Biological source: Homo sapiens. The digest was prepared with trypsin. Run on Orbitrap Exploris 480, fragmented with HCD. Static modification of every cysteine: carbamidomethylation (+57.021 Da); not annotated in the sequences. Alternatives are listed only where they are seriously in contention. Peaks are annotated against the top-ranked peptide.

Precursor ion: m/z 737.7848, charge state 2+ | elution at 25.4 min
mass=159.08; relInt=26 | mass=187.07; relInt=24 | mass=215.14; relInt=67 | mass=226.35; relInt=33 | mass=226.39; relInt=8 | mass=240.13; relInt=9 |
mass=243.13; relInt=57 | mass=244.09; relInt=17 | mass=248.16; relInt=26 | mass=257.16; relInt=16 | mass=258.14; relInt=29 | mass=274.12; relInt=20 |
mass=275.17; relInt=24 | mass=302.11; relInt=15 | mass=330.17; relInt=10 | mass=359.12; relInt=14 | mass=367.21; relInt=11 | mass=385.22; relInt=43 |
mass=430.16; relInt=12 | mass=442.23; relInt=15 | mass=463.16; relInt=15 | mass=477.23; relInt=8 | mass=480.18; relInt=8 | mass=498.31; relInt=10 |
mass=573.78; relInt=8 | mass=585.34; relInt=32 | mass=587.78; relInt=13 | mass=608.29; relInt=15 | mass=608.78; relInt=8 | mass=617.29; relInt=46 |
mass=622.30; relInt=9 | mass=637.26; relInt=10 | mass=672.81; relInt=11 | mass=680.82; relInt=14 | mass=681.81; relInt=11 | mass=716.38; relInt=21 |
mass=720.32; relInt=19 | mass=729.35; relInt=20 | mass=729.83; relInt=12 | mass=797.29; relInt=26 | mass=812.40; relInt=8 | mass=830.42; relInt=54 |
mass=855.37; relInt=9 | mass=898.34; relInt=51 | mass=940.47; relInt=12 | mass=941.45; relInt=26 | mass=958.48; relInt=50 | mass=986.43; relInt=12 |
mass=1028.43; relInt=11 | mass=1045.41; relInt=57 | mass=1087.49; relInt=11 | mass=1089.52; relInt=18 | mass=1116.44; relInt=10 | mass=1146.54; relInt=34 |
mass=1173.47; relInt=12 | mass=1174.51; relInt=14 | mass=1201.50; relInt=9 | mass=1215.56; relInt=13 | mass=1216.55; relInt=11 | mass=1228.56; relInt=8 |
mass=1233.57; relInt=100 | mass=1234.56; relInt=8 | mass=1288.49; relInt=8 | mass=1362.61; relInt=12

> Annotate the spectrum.
477.23 -> y4; 637.26 -> y5; 797.29 -> y6; 898.34 -> y7; 1045.41 -> y8; 1116.44 -> y9; 1173.47 -> y10; 1288.49 -> y11; 187.07 -> b2; 359.12 -> b4; 430.16 -> b5; 159.08 -> a2

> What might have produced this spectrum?
DADGAFTCCTNDK - 99%
Probable second peptide in the scan: LESGMQNMSIHTK, 2+, precursor 738.35. Ions: 243.13 -> b2; 248.16 -> y2; 330.17 -> b3; 385.22 -> y3; 498.31 -> y4; 585.34 -> y5; 716.38 -> y6; 830.42 -> y7; 958.48 -> y8; 1089.52 -> y9; 1146.54 -> y10; 1233.57 -> y11; 1362.61 -> y12